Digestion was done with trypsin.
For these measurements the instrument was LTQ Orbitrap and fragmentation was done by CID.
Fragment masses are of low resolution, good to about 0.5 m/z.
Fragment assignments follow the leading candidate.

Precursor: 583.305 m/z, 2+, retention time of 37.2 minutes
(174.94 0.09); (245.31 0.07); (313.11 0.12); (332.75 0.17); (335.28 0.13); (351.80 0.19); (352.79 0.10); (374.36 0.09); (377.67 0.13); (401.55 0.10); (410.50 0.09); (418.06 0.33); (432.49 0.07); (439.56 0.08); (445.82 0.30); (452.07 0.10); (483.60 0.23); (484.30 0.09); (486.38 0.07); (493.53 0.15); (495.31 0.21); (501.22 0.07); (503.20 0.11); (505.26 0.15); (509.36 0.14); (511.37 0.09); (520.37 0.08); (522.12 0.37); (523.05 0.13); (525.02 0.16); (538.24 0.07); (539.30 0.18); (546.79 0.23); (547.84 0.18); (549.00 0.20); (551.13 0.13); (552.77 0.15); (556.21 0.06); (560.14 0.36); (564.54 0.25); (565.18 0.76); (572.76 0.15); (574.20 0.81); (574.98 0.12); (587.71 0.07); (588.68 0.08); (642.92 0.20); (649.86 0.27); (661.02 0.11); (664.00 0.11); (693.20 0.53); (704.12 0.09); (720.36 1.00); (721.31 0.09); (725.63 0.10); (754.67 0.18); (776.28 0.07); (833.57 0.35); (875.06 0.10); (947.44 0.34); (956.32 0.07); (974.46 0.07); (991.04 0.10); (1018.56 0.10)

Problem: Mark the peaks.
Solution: 720.36: y6, 574.20: parent-H2O 2+, 560.14: b5-NH3, 833.57: y7, 947.44: y8, 1018.56: y9, 721.31: y6 iso1, 484.30: y4-H2O, 174.94: y1, 974.46: b9-NH3, 776.28: b7-NH3

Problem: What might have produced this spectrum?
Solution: FANIMSEVVR [firm, 98%]

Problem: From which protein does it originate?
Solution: Phosphoribosylformylglycinamidine synthase subunit PurQ (purQ, A0A2T5IIG9), residues 65 to 74.

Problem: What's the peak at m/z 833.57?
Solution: The ion y7 gives the peak at m/z 833.57; it corresponds to the last 7 residues (IMSEVVR), charge 1+.

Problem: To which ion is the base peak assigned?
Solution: The signal at m/z 720.36 is annotated y6: the last 6 residues (MSEVVR), charge 1+.

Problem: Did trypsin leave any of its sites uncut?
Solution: No.